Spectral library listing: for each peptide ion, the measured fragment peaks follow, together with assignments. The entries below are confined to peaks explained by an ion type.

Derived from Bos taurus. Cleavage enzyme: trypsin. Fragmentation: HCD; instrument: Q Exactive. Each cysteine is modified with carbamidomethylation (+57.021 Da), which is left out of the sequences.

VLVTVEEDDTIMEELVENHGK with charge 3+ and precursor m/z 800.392
(147.1126,27) [y1]
(185.1645,87) [a2]
(187.1072,15) [y2-NH3]
(213.1597,100) [b2]
(312.2280,16) [b3]
(395.2639,18) [b4-H2O]
(455.2351,18) [y4]
(584.2816,26) [y5]
(683.3468,24) [y6]
(815.3719,14) [y14^2]
(925.4696,20) [y8]
(944.4141,34) [y16^2]
(993.9502,15) [y17^2]
(1044.4792,32) [y18^2]
(1054.5078,23) [y9]
(1094.0084,17) [y19^2]
(1094.5099,31) [y19^2+i]
(1185.5558,54) [y10]
ID confidence: 0.99

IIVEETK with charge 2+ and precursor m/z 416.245
(147.1128,14) [y1]
(185.1651,12) [int. IV-CO]
(199.1807,71) [a2]
(201.1232,7) [int. VE-CO]
(213.1599,4) [int. IV]
(227.1759,20) [b2]
(229.1186,11) [int. VE]
(230.1496,5) [y2-H2O]
(248.1607,25) [y2]
(358.1612,6) [int. VEE]
(359.1964,12) [y3-H2O]
(377.2035,10) [y3]
(488.2324,4) [y4-H2O]
(506.2460,15) [y4]
(584.3248,6) [b5]
(605.3152,100) [y5]
(718.3933,26) [y6]
ID confidence: 0.99

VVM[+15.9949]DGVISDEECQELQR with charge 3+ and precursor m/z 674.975
(171.1495,19) [a2]
(175.1193,72) [y1]
(303.1771,45) [y2]
(346.1803,14) [b3]
(416.2621,47) [y3]
(417.2045,25) [y6^2]
(419.1598,19) [int. VM[+15.9949]DG]
(518.2324,34) [b5]
(545.3085,53) [y4]
(589.3018,25) [a6]
(617.2950,79) [b6]
(647.2788,83) [y10^2]
(656.3431,31) [y5-NH3]
(673.3646,61) [y5]
(730.3889,41) [b7]
(816.3735,17) [y6-NH3]
(833.3939,100) [y6]
(962.4384,40) [y7]
(1206.5103,14) [y9]
ID confidence: 0.99